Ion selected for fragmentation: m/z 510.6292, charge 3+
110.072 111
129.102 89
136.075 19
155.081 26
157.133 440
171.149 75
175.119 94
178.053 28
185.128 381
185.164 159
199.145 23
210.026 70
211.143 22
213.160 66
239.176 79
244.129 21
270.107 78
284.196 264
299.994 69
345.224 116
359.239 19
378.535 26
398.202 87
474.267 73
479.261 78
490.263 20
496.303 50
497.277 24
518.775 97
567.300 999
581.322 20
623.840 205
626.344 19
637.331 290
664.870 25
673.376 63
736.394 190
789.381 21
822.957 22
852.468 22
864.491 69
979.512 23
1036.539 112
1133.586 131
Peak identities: {"567.300": "y10++", "157.133": "a2", "185.128": "b2", "637.331": "y5", "284.196": "b3", "623.840": "y11++", "736.394": "y6", "185.164": "int LV-CO", "1133.586": "y10", "345.224": "y3", "1036.539": "y9", "518.775": "y9++", "175.119": "y1", "398.202": "int PGDK", "270.107": "int PGD", "474.267": "y4", "864.491": "y7", "213.160": "int LV", "673.376": "y12++", "155.081": "int PG", "979.512": "y8", "211.143": "int LP", "244.129": "int DK", "490.263": "y8++", "136.075": "immonium Y"}
Interpretation: ALVLPGDKVYEGIR (prob. 0.99)
Modified residues: none; Molecular formula: C70H116N18O20; Error: +2.9 ppm; Explained intensity: 82%; Bond coverage: 11 of 13; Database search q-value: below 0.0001; Measured neutral mass: 1528.866 Da; Residues whose order the peaks leave open: A1-L2, G12-I13

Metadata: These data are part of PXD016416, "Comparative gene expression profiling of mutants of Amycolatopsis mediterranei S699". The sample is from Amycolatopsis mediterranei S699. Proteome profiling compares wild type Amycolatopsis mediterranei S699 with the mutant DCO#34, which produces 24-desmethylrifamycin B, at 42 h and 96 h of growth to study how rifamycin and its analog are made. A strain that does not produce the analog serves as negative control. Experimental condition: material: cells. Peptides were generated by digestion with trypsin. The instrument in this experiment was Q Exactive.